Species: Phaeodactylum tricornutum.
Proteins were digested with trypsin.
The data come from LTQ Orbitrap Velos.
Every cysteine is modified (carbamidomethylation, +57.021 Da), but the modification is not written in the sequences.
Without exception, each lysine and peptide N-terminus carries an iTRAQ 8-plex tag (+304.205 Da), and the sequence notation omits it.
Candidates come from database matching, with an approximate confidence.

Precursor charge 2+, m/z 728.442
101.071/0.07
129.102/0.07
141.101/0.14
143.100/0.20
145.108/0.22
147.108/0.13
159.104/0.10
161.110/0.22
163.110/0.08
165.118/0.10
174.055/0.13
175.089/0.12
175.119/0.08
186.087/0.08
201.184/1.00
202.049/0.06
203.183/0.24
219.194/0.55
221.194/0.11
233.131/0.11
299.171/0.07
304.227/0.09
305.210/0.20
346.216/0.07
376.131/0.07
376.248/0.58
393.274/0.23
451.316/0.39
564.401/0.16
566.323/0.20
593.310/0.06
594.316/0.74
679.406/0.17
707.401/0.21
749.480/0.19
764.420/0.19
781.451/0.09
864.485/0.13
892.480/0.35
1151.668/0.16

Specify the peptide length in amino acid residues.
The peptide is 8 residues long.

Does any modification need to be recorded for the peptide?
None.

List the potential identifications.
- MIGTGQLK, probability 0.95

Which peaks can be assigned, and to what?
451.316 -> y1, 892.480 -> b6, 707.401 -> b4, 305.210 -> tag ion, 764.420 -> b5, 749.480 -> y4, 679.406 -> a4, 564.401 -> y2, 864.485 -> a6, 101.071 -> immonium Q

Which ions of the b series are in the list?
b4, b5 and b6.

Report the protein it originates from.
CRAL-TRIO domain-containing protein (PTTT1_LOCUS47739, A0A8J9X7S8), residues 1 to 8.

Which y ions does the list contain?
y1, y2 and y4.

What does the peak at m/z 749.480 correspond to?
At m/z 749.480: y4, corresponding to the last 4 residues (GQLK), charge 1+.